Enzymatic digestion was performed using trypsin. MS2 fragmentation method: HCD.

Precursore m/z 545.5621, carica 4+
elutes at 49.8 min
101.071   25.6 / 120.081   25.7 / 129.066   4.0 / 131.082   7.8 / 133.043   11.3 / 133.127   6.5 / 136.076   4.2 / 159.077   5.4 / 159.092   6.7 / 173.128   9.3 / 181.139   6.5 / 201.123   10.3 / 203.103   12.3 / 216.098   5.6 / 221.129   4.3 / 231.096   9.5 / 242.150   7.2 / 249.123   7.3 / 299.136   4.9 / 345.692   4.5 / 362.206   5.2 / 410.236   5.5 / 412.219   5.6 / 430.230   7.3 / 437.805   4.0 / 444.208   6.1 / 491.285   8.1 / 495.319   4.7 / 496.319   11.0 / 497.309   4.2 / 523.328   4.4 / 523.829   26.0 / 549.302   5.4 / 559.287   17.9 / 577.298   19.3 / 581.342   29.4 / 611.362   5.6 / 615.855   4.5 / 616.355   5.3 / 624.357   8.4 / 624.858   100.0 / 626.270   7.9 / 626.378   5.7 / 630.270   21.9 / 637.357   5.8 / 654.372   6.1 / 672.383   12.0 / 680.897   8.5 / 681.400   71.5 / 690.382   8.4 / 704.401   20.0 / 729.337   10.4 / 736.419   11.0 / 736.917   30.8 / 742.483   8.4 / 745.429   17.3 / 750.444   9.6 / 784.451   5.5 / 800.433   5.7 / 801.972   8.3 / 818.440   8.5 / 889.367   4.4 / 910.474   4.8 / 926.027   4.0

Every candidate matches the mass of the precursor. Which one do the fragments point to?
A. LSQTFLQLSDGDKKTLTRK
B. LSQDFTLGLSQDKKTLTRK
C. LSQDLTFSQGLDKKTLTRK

Option A. b and y ions with a match: 12 for A, 3 for B and 3 for C.

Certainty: 90%
Peak labels: 624.858 y11²⁺ | 681.400 y12²⁺ | 736.917 y13-NH3²⁺ | 581.342 y10²⁺ | 523.829 y9²⁺ | 120.081 imm. F | 101.071 imm. Q | 577.298 b5 | 559.287 b5-H2O | 745.429 y13²⁺ | 672.383 b6-H2O | 736.419 y13-H2O²⁺ | 201.123 b2 | 173.128 a2 | 818.440 b7 | 690.382 b6 | 801.972 y14²⁺ | 430.230 b4 | 800.433 b7-H2O | 216.098 internal SQ | 412.219 b4-H2O | 616.355 y11-H2O²⁺ isotope | 495.319 y8²⁺ | 615.855 y11-H2O²⁺ | 926.027 y16²⁺ | 437.805 y7²⁺